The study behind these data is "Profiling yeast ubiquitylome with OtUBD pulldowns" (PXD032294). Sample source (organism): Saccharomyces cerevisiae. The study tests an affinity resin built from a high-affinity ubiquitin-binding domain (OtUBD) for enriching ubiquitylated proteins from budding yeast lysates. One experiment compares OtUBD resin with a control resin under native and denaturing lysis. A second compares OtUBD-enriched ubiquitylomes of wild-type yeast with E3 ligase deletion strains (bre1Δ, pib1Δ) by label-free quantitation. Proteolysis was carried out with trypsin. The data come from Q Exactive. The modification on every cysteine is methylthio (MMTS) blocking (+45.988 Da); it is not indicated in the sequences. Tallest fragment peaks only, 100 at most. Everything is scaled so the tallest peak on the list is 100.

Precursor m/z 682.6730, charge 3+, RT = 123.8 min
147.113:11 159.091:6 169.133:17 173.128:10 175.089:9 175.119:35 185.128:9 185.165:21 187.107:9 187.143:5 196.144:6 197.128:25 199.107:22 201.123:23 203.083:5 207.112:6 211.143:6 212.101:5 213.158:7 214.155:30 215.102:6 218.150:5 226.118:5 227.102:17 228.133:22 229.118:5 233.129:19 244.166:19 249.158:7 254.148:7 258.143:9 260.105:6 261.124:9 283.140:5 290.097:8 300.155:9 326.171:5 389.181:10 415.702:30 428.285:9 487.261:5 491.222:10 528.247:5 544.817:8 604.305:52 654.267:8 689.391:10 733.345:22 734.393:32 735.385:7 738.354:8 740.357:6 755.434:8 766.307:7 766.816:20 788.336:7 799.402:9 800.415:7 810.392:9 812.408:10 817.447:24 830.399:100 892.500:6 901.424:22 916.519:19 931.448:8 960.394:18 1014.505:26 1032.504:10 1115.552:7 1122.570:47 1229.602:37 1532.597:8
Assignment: AMGLYHDLLTTPELNSDR - secure
Precursor error: +4.1 ppm | Share of listed intensity explained: 34% | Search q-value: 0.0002 | Species: Saccharomyces cerevisiae | Residues the ladder does not order: A1-M2, L4-D7, N15-D17
Explained peaks:
mz,ion
175.089,a2+
175.119,y1+
203.083,b2+
260.105,b3+
300.155,internal TTP
415.702,y7++
491.222,y4+
604.305,y5+
733.345,y6+
788.336,b7+
830.399,y7+
901.424,b8+
931.448,y8+
1014.505,b9+
1032.504,y9+
1115.552,b10+